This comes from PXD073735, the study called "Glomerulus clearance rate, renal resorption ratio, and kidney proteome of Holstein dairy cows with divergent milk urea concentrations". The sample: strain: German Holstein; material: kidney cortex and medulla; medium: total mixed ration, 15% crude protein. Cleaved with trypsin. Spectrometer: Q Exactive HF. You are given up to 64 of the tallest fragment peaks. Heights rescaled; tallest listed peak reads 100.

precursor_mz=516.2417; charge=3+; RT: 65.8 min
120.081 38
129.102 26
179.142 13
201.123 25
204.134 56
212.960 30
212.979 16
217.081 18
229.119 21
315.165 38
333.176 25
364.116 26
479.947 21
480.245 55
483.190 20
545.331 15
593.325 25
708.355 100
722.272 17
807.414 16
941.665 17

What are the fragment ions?
imm. F at 120.081 | y1-H2O at 129.102 | internal TV at 201.123 | y2 at 204.134 | b2 at 217.081 | internal DL at 229.119 | y3-H2O at 315.165 | y3 at 333.176 | b3 at 364.116 | y4 at 480.245 | y5 at 593.325 | y6 at 708.355 | b6-H2O at 722.272 | y7 at 807.414

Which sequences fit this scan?
1. TDM[+15.9949]FQTVDLFEGK | confident, 99%

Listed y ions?
y2, y3, y4, y5, y6 and y7.

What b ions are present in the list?
b2 and b3.

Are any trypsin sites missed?
Missed sites: 0.

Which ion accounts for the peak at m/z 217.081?
m/z 217.081 is due to b2, that is, the first 2 residues (TD), charge 1+.